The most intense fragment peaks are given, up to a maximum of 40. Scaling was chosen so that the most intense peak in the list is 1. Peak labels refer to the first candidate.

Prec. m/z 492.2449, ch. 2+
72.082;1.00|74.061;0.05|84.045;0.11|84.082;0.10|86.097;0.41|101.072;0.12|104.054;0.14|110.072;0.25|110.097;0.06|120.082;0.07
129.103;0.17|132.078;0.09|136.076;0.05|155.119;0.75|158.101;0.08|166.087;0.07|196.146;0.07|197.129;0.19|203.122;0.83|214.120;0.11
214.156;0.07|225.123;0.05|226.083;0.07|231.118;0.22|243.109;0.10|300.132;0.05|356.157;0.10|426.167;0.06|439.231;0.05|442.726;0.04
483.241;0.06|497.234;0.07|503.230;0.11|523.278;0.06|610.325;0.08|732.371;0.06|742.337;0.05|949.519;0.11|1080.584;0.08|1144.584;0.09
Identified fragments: 84.045 -> imm(E-H2O) | 86.097 -> imm(L/I) | 101.072 -> a1+ | 110.072 -> imm(H) | 214.156 -> a2+ | 225.123 -> b2-NH3+ | 356.157 -> y3+ | 483.241 -> p-H2O++ | 497.234 -> b5-H2O+ | 610.325 -> b6-H2O+ | 742.337 -> y7+
Proposed sequence: QLDSALHEA (90%)
Formula: C41H66N12O16; Monoisotopic mass: 982.4720 Da; Mass error: +3.3 ppm; Explained intensity: 22%; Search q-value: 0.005

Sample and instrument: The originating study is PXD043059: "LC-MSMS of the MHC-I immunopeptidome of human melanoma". Sample origin: Homo sapiens. Sample details: extract: MHC class I immunoprecipitated peptides. No protease step here; the peptides were measured undigested. Analysis was carried out on orbitrap.